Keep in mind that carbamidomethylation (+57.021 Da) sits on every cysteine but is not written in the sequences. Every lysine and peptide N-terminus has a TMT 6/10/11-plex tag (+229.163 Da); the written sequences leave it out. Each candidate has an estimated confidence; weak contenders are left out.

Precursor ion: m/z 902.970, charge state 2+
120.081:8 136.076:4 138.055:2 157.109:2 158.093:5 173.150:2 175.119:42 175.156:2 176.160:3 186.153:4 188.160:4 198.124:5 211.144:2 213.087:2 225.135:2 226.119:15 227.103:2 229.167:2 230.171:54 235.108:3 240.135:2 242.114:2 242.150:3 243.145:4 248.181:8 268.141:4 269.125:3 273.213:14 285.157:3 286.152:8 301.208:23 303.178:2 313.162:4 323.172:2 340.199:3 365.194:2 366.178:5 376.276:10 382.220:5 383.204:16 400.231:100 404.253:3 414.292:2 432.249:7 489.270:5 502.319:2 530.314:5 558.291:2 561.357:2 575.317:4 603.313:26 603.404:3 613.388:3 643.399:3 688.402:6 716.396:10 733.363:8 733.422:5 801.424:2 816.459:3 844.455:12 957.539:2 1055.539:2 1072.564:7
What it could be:
- AMGNLQIDFADPQR | 0.99
Formula: C75[13C]4H126N21[15N]O24S
Calculated monoisotopic mass: 1803.9141 Da
Cleavages seen: 11 of 13
From protein: Guanine nucleotide-binding protein G(i) subunit alpha-2 (Gnai2, P08752)
Position in protein: 87-100
Species: Mus musculus
Interpreted peaks: imm. F = 120.081 | y1-H2O = 157.109 | y1-NH3 = 158.093 | y1 = 175.119 | int(PQ-CO) = 198.124 | int(DP) = 213.087 | int(PQ) = 226.119 | whole tag = 230.171 | int(LQ) = 242.150 | a1 = 273.213 | int(GNL) = 285.157 | y2-NH3 = 286.152 | b1 = 301.208 | y2 = 303.178 | y3-H2O = 382.220 | y3-NH3 = 383.204 | y3 = 400.231 | a2 = 404.253 | b2 = 432.249 | b3 = 489.270 | a4 = 575.317 | b4 = 603.313 | a5 = 688.402 | b5 = 716.396 | y6 = 733.363 | a6 = 816.459 | b6 = 844.455 | b7 = 957.539 | b8-NH3 = 1055.539 | b8 = 1072.564

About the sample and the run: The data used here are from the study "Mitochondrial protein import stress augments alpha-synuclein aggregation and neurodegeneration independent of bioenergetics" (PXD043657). Sample from Mus musculus. Sample conditions: material: spinal cord, Triton X-100 insoluble fraction; extract: 0.5% Triton X-100 insoluble fraction. The sample was digested using trypsin. The instrument in this experiment was Orbitrap Fusion Lumos.